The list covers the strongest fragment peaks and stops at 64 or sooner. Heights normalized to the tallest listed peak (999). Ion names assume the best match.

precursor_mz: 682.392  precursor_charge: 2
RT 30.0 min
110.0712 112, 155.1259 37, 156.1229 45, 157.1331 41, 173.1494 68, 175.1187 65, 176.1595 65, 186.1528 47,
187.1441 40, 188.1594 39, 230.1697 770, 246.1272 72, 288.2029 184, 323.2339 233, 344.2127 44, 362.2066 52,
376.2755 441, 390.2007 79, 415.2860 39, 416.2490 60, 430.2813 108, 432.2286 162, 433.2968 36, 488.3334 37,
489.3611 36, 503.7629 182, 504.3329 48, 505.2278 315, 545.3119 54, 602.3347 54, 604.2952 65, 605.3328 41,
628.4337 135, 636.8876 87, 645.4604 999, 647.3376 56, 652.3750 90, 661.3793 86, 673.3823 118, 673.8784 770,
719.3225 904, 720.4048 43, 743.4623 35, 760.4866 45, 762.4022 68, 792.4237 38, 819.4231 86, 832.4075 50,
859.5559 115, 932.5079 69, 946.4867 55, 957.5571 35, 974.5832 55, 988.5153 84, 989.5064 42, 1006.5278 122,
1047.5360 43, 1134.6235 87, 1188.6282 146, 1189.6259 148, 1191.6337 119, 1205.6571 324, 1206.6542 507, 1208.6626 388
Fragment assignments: 230.1697 intact tag, 362.2066 a1, 376.2755 y1, 390.2007 b1, 430.2813 y5^2, 505.2278 b2, 604.2952 b3, 628.4337 y3-17, 645.4604 y3, 673.3823 p-18^2, 673.8784 p-17^2, 719.3225 b4, 743.4623 y4-17, 760.4866 y4, 832.4075 b5, 859.5559 y5, 957.5571 y6-17, 974.5832 y6, 988.5153 b6
Interpretation: (+229.16)-C(+57.02)DVDIRK(+229.16)
Posterior probability: 0.99
Mods: a TMT 6/10/11-plex tag on the N-terminus, carbamidomethylation on C1 and a TMT 6/10/11-plex tag on K7; Matched intensity: 54%; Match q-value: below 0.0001; Residues whose order the peaks leave open: none

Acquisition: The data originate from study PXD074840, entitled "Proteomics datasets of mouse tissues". Sample origin: Mus musculus. Recorded for this sample: strain: C57BL/6N; sex: male and female mixed in TMT set. For digestion, trypsin was used. Acquired on Orbitrap Exploris 240 with HCD.